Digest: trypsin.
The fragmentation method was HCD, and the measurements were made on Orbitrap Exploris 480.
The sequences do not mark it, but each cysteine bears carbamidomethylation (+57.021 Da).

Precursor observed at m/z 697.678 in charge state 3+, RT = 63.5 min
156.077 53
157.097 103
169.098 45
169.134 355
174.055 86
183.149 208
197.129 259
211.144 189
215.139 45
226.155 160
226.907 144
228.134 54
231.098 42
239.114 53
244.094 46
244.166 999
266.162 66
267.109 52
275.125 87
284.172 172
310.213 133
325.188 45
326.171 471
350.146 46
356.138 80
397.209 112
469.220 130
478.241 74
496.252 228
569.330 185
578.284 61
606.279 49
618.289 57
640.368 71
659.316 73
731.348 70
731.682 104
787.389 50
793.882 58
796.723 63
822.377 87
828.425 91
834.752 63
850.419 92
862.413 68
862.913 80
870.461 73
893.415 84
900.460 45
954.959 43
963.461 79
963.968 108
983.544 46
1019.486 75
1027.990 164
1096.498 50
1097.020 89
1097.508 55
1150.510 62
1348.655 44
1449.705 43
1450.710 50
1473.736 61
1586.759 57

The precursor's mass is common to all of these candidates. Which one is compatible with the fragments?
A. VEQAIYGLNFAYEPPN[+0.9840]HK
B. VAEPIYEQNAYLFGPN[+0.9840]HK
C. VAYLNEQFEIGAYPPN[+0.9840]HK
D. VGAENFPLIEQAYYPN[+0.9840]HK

The answer is D, VGAENFPLIEQAYYPN[+0.9840]HK. Matched b and y ions per candidate: 2 for A, 3 for B, 2 for C and 11 for D.

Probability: 98%
Assignments:
157.097	b2
228.134	b3
266.162	y2-H2O
284.172	y2
478.241	y4-H2O
496.252	y4
618.289	b6
659.316	y5
822.377	y6
828.425	b8
893.415	y7
1150.510	y9
1473.736	y12